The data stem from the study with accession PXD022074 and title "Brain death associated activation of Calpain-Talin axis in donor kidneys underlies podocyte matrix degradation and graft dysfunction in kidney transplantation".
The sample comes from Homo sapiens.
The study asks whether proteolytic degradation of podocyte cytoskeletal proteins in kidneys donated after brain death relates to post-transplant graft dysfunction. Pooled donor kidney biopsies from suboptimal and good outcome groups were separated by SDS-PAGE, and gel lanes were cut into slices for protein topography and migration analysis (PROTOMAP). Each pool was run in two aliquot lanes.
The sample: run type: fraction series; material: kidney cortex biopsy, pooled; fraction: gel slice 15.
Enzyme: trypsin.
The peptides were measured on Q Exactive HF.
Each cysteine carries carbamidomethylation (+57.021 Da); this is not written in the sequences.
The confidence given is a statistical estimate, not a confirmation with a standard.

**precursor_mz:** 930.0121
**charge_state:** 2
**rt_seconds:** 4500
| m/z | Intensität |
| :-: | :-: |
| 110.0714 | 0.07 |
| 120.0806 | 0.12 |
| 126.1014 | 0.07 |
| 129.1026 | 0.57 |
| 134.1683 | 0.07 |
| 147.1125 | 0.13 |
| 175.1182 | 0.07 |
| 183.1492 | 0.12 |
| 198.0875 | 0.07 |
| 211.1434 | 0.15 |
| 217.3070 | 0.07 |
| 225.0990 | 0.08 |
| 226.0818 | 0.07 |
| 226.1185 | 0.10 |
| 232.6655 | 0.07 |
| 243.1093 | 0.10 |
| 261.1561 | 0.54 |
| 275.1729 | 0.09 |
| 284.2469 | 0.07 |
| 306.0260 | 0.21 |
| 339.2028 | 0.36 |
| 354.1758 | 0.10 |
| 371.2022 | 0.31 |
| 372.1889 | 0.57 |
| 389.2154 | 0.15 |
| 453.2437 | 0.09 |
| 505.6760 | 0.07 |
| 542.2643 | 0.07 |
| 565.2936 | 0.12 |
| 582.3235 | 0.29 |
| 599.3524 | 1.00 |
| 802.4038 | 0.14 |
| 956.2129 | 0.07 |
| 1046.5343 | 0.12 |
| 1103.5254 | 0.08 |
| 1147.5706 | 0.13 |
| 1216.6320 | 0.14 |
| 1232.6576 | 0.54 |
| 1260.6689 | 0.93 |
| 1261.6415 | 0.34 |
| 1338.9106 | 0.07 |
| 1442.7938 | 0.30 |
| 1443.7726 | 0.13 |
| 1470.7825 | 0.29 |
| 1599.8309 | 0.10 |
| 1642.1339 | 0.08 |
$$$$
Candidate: [Acetyl]-LFLDRDLMTLPIQNK - strong, 85% / another sequence or form - very weak, 15%
PTMs: acetylation on the N-terminus; Error: +4.0 ppm; Intensity explained: 68%; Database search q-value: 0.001; Species: Homo sapiens; Order not fixed by the main ion series: L1-L3, D4-D6, L7-M8, P11-I12
Peak identities: 147.1125 [y1], 261.1561 [y2], 389.2154 [y3], 599.3524 [y5], 1443.7726 [y12], 802.4038 [b6], 1046.5343 [b8], 1147.5706 [b9], 1260.6689 [b10], 1470.7825 [b12], 129.1026 [y1-18], 371.2022 [y3-18], 372.1889 [y3-17], 582.3235 [y5-17], 565.2936 [b9-18(2+)], 275.1729 [a2], 183.1492 [int LP-28], 211.1434 [int LP], 243.1093 [int QN], 339.2028 [int PIQ], 453.2437 [int PIQN], 120.0806 [imm. F]